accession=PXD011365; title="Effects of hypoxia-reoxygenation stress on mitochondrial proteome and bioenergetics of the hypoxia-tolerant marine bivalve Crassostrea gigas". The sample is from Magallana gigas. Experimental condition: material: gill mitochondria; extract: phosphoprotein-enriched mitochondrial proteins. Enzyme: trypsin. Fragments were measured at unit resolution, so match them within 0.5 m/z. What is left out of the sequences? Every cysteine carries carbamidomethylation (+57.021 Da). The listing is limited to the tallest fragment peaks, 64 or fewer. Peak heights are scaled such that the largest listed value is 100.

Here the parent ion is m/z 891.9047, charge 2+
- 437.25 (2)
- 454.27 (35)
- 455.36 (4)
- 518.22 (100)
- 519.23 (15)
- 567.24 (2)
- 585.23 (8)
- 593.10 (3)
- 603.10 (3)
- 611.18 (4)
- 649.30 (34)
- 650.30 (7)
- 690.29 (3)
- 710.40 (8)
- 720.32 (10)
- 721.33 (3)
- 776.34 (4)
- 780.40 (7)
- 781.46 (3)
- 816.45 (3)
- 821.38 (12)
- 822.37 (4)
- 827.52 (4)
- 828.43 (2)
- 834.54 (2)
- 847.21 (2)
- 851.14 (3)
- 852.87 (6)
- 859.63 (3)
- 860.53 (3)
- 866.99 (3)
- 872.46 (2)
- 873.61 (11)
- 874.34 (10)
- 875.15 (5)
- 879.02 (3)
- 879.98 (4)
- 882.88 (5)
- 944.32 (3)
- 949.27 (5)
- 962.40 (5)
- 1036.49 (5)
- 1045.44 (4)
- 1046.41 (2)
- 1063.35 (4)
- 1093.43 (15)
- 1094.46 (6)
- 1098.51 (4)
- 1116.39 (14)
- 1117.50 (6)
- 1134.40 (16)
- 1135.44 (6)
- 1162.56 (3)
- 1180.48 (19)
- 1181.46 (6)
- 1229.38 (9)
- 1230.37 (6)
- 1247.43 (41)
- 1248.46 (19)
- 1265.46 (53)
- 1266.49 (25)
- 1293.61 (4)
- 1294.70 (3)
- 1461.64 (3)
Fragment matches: y4 = 518.22, y5 = 649.30, y6 = 720.32, y7 = 821.38, y9 = 1036.49, y10 = 1093.43, y11 = 1180.48, y12 = 1293.61, b6 = 603.10, b7 = 690.29, b10 = 962.40, b11 = 1063.35, b12 = 1134.40, b13 = 1265.46, b15 = 1461.64, y11-H2O = 1162.56, b6-H2O = 585.23, b10-H2O = 944.32, b11-H2O = 1045.44, b12-H2O = 1116.39, b13-H2O = 1247.43, prec-H2O++ = 882.88, y4 isotope = 519.23, y5 isotope = 650.30, y6 isotope = 721.33, y7 isotope = 822.37, y10 isotope = 1094.46, b12 isotope = 1135.44, y11 isotope = 1181.46, b13 isotope = 1266.49, y12 isotope = 1294.70
Leading candidate: SDDATLSGSQTAMPVM[+15.9949]R (0.99)
Modified residues: oxidation on M16
Backbone bonds with an ion: 9 of 16
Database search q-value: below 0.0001
Order taken from the database: S1-T5, S9-Q10, P14-V15, M16-R17